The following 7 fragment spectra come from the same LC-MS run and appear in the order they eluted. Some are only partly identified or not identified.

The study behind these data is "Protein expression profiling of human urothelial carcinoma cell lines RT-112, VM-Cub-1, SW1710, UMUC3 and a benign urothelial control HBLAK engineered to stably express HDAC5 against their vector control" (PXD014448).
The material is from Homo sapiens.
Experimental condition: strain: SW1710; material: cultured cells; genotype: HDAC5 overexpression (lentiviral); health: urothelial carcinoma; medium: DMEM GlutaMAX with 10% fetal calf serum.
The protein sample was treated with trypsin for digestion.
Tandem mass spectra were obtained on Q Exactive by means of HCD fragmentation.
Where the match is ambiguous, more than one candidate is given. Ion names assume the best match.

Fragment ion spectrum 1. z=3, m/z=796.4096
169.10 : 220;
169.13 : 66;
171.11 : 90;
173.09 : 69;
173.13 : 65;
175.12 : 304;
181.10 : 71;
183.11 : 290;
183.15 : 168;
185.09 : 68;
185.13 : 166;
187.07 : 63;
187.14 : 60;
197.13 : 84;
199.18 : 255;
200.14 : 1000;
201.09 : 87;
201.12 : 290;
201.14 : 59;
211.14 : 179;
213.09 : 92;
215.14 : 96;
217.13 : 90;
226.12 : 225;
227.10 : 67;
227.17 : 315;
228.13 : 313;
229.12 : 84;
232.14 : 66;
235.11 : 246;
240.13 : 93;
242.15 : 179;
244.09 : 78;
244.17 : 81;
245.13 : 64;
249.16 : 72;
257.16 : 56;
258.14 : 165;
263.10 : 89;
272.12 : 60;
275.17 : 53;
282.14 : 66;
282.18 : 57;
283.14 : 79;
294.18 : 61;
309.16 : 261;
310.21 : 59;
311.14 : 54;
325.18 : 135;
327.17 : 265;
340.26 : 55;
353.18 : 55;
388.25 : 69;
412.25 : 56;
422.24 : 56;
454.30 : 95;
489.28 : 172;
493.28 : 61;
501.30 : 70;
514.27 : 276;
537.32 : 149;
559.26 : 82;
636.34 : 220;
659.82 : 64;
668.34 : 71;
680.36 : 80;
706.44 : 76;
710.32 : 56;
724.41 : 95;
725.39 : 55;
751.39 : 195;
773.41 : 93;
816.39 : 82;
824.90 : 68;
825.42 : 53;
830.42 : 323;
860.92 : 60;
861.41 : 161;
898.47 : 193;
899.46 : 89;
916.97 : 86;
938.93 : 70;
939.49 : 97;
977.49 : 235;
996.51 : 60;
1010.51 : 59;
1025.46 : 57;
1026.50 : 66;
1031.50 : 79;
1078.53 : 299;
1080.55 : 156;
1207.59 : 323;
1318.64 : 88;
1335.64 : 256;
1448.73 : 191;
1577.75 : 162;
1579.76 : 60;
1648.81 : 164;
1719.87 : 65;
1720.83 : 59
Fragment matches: y1 at 175.12, y2 at 232.14, y5 at 489.28, y6 at 636.34, y7 at 773.41, y8 at 830.42, y9 at 977.49, y10 at 1078.53, y11 at 1207.59, y12 at 1335.64, y12(2+) at 668.34, y13 at 1448.73, y14 at 1577.75, y15 at 1648.81, y15(2+) at 824.90, y16 at 1719.87, y17(2+) at 916.97, y20(2+) at 1031.50, b2 at 228.13, b3 at 325.18, y12-NH3 at 1318.64, y12-NH3(2+) at 659.82, y15-NH3(2+) at 816.39, a2 at 200.14, internal PAG at 226.12, internal GSL-H2O at 240.13, internal GSL at 258.14, internal AAQ(+0.98) at 272.12, internal LPA at 282.18, internal PAGT at 327.17
Shortlist:
1) NLPAGTLAAQ(+0.98)LQETFGHFGSLGR at M+1 (fairly high)

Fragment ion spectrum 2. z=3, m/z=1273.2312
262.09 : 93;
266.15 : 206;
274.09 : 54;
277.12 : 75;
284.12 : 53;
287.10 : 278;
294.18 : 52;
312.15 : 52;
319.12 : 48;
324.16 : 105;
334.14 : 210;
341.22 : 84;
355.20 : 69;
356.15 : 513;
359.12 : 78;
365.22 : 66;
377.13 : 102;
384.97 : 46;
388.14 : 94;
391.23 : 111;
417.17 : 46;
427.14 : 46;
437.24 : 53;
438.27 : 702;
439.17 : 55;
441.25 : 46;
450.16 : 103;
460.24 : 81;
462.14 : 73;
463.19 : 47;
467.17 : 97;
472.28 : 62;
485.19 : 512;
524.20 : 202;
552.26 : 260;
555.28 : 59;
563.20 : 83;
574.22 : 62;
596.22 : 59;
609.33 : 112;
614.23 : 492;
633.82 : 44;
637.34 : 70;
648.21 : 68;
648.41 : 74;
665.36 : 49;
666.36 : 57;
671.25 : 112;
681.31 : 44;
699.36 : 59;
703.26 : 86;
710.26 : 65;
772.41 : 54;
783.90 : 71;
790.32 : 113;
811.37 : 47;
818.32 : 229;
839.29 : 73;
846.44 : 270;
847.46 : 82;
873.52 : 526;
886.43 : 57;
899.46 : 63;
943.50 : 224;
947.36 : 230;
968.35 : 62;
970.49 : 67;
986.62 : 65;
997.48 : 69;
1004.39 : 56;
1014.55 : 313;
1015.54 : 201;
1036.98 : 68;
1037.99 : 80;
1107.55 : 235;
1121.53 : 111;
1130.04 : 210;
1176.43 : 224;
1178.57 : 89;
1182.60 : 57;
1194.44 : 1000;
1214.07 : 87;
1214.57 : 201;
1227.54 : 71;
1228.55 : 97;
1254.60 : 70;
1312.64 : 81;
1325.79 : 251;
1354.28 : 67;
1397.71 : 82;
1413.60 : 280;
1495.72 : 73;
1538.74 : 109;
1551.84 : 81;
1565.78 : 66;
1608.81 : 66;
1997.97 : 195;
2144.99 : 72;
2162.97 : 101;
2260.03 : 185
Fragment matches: y4 at 377.13, y5 at 524.20, y7 at 710.26, y9 at 968.35, y11 at 1194.44, b3 at 266.15, b6 at 609.33, b7 at 772.41, b8 at 886.43, b9 at 1014.55, b14 at 1565.78, b17(2+) at 970.49, b21(2+) at 1214.07, y4-H2O at 359.12, y11-H2O at 1176.43, b21(2+) 13C at 1214.57
Shortlist:
1) APPPVFYNKPPEIDITC(+57.02)WDADPVPEEEEGFEGGD at M+1 (low)
2) APPPVFYN(+0.98)KPPEIDITC(+57.02)WDADPVPEEEEGFEGGD (very low)
Deamidation and a 13C precursor both add about 1 Da.

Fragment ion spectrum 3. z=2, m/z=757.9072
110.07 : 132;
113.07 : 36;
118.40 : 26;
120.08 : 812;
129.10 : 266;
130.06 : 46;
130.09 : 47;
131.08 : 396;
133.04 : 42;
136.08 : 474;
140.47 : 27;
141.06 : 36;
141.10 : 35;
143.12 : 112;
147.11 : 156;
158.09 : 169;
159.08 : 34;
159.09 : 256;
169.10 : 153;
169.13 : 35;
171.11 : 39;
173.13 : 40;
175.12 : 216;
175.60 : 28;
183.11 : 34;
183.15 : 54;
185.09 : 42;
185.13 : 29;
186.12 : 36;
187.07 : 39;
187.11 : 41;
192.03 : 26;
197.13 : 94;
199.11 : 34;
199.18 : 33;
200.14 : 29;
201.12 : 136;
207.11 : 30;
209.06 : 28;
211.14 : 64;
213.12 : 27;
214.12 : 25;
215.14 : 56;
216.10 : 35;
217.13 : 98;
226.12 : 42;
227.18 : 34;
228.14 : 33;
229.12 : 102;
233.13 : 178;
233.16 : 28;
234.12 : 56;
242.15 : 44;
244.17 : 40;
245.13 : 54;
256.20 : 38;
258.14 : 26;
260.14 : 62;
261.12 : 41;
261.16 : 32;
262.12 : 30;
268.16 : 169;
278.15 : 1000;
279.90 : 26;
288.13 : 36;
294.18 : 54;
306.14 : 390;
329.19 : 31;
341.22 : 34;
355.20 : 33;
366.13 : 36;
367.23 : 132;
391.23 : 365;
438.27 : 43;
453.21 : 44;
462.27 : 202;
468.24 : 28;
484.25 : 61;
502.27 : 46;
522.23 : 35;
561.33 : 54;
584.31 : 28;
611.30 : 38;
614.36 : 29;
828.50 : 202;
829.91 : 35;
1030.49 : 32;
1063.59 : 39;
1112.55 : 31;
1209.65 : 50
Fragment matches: y1 at 147.11, y2 at 294.18, y3 at 391.23, y4 at 462.27, y5 at 561.33, y8 at 828.50, y11 at 1209.65, b1 at 159.08, b2 at 306.14, b3 at 453.21, y1-H2O at 129.10, y1-NH3 at 130.09, b2-H2O at 288.13, b4-H2O at 522.23, a1 at 131.08, a2 at 278.15, internal PA-CO at 141.10, internal AV-CO at 143.12, internal PA at 169.10, internal AV at 171.11, internal FP-CO at 217.13, internal FP at 245.13, internal PAV at 268.16, internal AVVA at 341.22, internal PAVV at 367.23, internal PAVVA at 438.27, imm F at 120.08
Shortlist:
1) (+57.02)-TFFSFPAVVAPFK (fairly high)

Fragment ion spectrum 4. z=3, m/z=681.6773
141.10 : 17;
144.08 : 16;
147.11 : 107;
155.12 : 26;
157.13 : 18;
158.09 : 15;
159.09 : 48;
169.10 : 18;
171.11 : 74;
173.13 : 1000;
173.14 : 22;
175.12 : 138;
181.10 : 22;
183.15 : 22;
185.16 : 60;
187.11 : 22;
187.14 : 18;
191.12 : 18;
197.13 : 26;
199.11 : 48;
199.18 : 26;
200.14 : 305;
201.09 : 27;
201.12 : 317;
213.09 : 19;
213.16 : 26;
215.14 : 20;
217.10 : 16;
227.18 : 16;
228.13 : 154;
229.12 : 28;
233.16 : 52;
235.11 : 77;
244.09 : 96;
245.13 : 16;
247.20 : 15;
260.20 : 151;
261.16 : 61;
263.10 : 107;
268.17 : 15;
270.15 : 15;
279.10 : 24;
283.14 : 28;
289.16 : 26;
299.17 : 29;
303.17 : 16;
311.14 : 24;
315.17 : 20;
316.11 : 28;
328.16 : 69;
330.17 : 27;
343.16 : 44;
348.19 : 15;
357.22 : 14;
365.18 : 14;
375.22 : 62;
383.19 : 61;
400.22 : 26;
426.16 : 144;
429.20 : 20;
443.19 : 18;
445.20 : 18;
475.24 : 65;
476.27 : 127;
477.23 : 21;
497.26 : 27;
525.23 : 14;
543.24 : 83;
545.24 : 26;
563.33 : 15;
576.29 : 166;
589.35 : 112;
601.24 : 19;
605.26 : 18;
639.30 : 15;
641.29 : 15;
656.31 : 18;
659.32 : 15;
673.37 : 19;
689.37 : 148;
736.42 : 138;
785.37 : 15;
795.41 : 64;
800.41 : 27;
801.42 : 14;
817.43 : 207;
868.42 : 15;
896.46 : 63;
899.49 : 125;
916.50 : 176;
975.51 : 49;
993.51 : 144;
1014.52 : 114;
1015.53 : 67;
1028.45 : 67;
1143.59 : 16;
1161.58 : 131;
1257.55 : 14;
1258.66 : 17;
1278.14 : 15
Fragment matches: y1 at 175.12, y2 at 289.16, y3 at 475.24, y4 at 576.29, y5 at 689.37, y6 at 817.43, y7 at 916.50, y10 at 1258.66, b2 at 228.13, b3 at 299.17, b5 at 543.24, b7 at 785.37, b9 at 1028.45, y1-NH3 at 158.09, y6-NH3 at 800.41, y6-H2O(2+) at 400.22, b5-H2O at 525.23, a2 at 200.14, internal AED at 316.11, internal NEV at 343.16, internal LAED at 429.20, imm W at 159.09
Shortlist:
1) (+57.02)-GLAEDIENEVVQITWNR (medium)

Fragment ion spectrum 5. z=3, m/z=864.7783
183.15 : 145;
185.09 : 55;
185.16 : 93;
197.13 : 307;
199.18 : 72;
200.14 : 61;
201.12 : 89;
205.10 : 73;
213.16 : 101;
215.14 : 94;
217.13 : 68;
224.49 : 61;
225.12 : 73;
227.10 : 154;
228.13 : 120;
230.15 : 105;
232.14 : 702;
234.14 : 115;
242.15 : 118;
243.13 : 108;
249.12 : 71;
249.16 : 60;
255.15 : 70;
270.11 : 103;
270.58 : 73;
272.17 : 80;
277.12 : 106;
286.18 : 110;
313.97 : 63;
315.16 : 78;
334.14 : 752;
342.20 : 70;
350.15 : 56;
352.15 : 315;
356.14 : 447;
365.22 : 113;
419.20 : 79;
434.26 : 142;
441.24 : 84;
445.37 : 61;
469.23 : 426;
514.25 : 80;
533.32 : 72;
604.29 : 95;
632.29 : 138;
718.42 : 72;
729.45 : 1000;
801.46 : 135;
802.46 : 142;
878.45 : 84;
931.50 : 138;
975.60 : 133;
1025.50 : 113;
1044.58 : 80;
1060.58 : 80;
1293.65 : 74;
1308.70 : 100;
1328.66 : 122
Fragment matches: y2 at 234.14, y4 at 434.26, y5 at 533.32, y7 at 729.45, y7(2+) at 365.22, y9 at 975.60, y12 at 1308.70, b3 at 352.15, b3-H2O at 334.14, internal VVS at 286.18, internal PEE at 356.14, internal IPEE at 469.23, internal PEEIY at 632.29
Shortlist:
1) TSYIPEEIYWGFEFVPVVSLSK at M+2 (fairly high)

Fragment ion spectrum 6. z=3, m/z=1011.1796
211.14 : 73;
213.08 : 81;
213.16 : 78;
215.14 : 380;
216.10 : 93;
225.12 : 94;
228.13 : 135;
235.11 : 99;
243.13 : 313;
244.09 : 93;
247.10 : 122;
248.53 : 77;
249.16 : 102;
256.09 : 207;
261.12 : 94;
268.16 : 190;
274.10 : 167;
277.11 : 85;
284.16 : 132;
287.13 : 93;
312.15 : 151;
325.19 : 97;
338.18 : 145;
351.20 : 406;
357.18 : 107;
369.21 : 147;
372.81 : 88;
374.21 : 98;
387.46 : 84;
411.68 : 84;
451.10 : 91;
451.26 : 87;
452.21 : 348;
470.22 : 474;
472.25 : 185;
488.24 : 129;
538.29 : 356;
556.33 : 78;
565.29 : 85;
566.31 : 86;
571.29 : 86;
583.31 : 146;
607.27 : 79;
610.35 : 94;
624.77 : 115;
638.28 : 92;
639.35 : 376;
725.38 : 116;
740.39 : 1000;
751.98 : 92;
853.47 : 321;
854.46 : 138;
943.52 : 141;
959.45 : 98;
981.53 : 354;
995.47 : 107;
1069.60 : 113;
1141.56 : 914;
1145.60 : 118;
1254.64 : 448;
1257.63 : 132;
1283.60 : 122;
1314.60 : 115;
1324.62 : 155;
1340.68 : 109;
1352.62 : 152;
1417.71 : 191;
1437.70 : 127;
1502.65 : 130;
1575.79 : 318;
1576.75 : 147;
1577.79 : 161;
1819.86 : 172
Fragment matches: y2 at 338.18, y3 at 451.26, y4 at 538.29, y5 at 639.35, y6 at 740.39, y7 at 853.47, y8 at 981.53, y9 at 1141.56, y9(2+) at 571.29, y10 at 1254.64, y11 at 1417.71, y13 at 1575.79, y15 at 1819.86, b3 at 274.10, b5 at 488.24, b3-H2O at 256.09, b5-H2O at 470.22, b6-H2O at 583.31, b14-NH3 at 1437.70, internal LP at 211.14, internal LT at 215.14, internal QD-CO at 216.10, internal QD at 244.09, internal LPG at 268.16, internal IQD at 357.18, internal TLPG at 369.21, internal PGLTIQ at 610.35
Shortlist:
1) DASLTLPGLTIQDEGTYIC(+57.02)QITTSLYR at M+2 (high)

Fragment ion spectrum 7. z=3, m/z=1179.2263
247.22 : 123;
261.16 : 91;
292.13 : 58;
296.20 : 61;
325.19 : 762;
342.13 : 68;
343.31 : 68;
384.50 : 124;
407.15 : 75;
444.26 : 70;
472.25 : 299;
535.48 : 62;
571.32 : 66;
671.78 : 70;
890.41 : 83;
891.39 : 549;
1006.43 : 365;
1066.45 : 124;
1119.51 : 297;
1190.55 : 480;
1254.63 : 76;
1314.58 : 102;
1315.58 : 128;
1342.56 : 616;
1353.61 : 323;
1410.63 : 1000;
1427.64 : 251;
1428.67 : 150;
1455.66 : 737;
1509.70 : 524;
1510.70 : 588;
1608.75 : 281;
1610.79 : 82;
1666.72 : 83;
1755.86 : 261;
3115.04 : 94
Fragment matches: y6 at 891.39, y7 at 1006.43, y8 at 1119.51, y9 at 1190.55, y10 at 1353.61, y11 at 1410.63, y12 at 1509.70, y13 at 1608.75, y14 at 1755.86, b4 at 407.15, b10 at 1066.45, b12 at 1342.56, b12(2+) at 671.78, b13 at 1455.66, b16(2+) at 890.41, y21-H2O(2+) at 1254.63, a12 at 1314.58, internal LF at 261.16, internal YAG at 292.13, internal IPN at 325.19, internal PNLF at 472.25, internal PNLFV at 571.32, a12 13C at 1315.58, y12 13C at 1510.70
Shortlist:
1) SDGFRPDYAGFEIPNLFVVGYALDYNEYFR at M+1 (fairly high)